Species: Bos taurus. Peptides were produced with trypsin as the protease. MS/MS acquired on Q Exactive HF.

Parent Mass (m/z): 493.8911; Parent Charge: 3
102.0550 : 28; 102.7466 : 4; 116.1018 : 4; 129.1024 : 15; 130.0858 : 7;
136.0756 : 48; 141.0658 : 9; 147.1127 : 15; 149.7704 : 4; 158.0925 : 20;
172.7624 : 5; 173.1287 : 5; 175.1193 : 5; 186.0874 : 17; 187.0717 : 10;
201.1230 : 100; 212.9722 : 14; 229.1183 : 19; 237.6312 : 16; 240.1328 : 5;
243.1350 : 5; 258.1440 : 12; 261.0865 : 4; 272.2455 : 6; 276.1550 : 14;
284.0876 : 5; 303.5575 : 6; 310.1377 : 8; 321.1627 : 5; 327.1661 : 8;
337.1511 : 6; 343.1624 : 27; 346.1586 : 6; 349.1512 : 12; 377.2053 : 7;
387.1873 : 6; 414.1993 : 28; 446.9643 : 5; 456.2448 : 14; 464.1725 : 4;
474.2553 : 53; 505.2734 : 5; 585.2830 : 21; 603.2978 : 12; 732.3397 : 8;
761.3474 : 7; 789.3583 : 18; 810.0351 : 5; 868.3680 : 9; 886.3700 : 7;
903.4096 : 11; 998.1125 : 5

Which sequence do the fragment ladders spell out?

The precursor sits at m/z 493.8911 with charge 3+, so the neutral mass is 1478.651 Da.

y series (read from the C-terminus; start 19.018, water plus a proton):
y1 147.1127: +128.0949 = K
y2 276.1550: +129.0423 = E
y3 377.2053: +101.0503 = T
y4 474.2553: +97.0500 = P
y5 603.2978: +129.0425 = E
y6 732.3397: +129.0419 = E
y7 789.3583: +57.0186 = G
y8 903.4096: +114.0513 = N
Subtract the last y ion from the whole peptide (MH+): 576.25 = a gap, not read here

b series, read from the N-terminus, beginning at a proton (1.007):
b2 229.1183: +228.1110 = perhaps D + L/I, or E + V, or M + P (order unknown)
b3 343.1624: +114.0441 = N
b4 414.1993: +71.0369 = A

b 414.1993 plus y 903.4096 differs from the neutral mass plus two protons by 163.06 = Y

Reading, N- to C-terminus: [gap 228.1110]NAYNGEEPTEK (unresolved stretches are given as masses).

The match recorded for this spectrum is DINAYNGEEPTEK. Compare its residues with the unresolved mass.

Gap 228.1110 -> DI (228.111)
Total: 1478.653 Da calculated, 1478.651 Da from the precursor.

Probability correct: 99%
Peak labels: 147.1127 = y1 | 276.1550 = y2 | 377.2053 = y3 | 474.2553 = y4 | 237.6312 = y4++ | 603.2978 = y5 | 732.3397 = y6 | 789.3583 = y7 | 903.4096 = y8 | 229.1183 = b2 | 343.1624 = b3 | 414.1993 = b4 | 129.1024 = y1-H2O | 130.0858 = y1-NH3 | 258.1440 = y2-H2O | 456.2448 = y4-H2O | 585.2830 = y5-H2O | 886.3700 = y8-NH3 | 201.1230 = a2 | 158.0925 = internal NA-CO | 186.0874 = internal NA | 187.0717 = internal GE | 349.1512 = internal NAY | 102.0550 = immonium E | 136.0756 = immonium Y